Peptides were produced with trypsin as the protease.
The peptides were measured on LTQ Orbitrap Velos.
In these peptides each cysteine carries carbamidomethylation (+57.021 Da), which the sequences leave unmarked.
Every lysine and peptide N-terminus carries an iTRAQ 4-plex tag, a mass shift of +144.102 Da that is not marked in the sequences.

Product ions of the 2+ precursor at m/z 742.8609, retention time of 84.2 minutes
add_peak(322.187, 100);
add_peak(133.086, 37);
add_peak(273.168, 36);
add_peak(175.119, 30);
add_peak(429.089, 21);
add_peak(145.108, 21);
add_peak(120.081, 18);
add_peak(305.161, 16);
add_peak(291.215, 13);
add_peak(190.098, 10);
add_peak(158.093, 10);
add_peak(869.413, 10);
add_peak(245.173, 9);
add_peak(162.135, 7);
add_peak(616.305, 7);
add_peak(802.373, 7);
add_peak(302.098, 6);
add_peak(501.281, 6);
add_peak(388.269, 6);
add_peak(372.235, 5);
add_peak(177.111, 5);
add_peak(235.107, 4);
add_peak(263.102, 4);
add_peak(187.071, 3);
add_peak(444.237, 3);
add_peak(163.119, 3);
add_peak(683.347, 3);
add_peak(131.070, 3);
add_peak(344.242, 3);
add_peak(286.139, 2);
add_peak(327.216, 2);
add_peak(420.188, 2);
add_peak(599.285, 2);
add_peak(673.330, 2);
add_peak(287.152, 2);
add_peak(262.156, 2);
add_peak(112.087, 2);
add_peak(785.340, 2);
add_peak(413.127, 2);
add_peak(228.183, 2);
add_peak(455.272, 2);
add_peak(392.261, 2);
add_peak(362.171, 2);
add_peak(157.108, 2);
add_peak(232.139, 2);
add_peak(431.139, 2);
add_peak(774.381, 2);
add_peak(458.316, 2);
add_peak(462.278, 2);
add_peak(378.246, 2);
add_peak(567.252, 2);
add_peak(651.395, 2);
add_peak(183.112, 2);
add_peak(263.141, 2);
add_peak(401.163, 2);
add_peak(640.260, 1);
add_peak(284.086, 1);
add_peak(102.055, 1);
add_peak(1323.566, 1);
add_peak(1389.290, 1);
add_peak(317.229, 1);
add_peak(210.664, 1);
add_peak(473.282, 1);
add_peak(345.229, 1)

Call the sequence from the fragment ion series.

Neutral mass 1483.707 Da (precursor m/z 742.8609, 2+).

y series | from C-terminus | start H2O + H+ (19.018):
y1 175.119: +156.101 = R
y2 322.187: +147.068 = F
y? 683.347: +361.160 = an unresolved gap
y? 869.413: +186.066 = tentatively W, or A + D, or E + G, order unknown
Difference between MH+ and the last y ion: 615.30 = an unresolved gap

With a proton (1.007) as the starting point, the b ladder from the N-terminus reads:
b1 273.168: +272.161 = Q with the terminal +144.10
b2 372.235: +99.067 = V
b3 501.281: +129.046 = E
b4 616.305: +115.024 = D
b5 673.330: +57.025 = G
b6 802.373: +129.043 = E

Result: QVEDGE<gap 361.160>FR, incomplete where a mass is shown.

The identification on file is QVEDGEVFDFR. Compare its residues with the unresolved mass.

VFD weighs 361.164, for the gap of 361.160.
Calculated mass 1483.707 Da; observed 1483.707 Da.

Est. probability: 0.99
Fragment matches:
102.055 immonium E
112.087 immonium R-NH3
120.081 immonium F
145.108 whole tag
157.108 y1-H2O+
158.093 y1-NH3+
175.119 y1+
187.071 int GE
235.107 int FD-CO
245.173 a1+
263.102 int FD
273.168 b1+
284.086 int EDG-H2O
286.139 int GEV
302.098 int EDG
305.161 y2-NH3+
322.187 y2+
344.242 a2+
362.171 int VFD
372.235 b2+
420.188 y3-NH3+
431.139 int EDGE
473.282 a3+
501.281 b3+
567.252 y4-NH3+
599.285 b4-NH3+
616.305 b4+
673.330 b5+
683.347 y5+
785.340 b6-NH3+
802.373 b6+
869.413 y7+